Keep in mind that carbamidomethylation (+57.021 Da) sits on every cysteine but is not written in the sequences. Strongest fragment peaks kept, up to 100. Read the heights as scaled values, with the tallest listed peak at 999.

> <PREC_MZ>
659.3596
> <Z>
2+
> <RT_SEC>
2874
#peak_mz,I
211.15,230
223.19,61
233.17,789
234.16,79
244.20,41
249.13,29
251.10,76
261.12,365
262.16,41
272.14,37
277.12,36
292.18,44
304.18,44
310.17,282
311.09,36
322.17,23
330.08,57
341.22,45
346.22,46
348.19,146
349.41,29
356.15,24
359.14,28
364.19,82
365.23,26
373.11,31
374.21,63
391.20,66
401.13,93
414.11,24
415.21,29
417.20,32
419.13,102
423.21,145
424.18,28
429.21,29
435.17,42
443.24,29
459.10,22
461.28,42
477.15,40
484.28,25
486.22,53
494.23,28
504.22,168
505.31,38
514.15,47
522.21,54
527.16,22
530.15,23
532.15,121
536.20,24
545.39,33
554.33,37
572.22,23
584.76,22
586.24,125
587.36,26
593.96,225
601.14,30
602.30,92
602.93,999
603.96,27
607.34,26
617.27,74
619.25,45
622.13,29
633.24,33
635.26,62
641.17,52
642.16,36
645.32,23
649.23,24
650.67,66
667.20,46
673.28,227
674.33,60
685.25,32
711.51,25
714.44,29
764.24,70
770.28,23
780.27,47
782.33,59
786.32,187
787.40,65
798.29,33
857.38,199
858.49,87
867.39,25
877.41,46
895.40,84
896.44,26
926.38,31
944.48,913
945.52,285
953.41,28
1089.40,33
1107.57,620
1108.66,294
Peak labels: 211.15 (b2), 310.17 (y2), 346.22 (a3), 356.15 (b3-H2O), 374.21 (b3), 423.21 (y3), 424.18 (y3 13C), 443.24 (b4-H2O), 461.28 (b4), 504.22 (a5), 514.15 (b5-H2O), 532.15 (b5), 586.24 (y4), 587.36 (y4 13C), 593.96 (y10-H2O(2+)), 602.93 (y10(2+)), 645.32 (b6), 673.28 (y5), 674.33 (y5 13C), 786.32 (y6), 787.40 (y6 13C), 857.38 (y7), 858.49 (y7 13C), 877.41 (b8-H2O), 895.40 (b8), 896.44 (b8 13C), 944.48 (y8), 945.52 (y8 13C), 1107.57 (y9), 1108.66 (y9 13C)
Likeliest peptide: IPYSALSYLYK - 99%
Mods: none; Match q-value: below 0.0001; Species: Bacillus subtilis

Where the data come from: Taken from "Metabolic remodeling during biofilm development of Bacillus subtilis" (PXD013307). The biological source of the sample is Bacillus subtilis subsp. subtilis NCIB 3610 = ATCC 6051 = DSM 10. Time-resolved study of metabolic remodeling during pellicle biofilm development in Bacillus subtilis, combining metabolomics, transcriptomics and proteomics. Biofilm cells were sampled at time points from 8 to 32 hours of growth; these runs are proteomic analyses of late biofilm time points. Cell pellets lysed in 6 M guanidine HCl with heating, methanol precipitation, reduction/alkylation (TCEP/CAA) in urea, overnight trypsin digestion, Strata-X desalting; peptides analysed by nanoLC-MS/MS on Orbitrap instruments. Sample conditions: strain: NCIB 3610; material: pellicle biofilm cells; time: 32 h. Proteins were proteolysed with trypsin. Tandem mass spectra were obtained by HCD. Fragment m/z values are accurate only to about 0.5.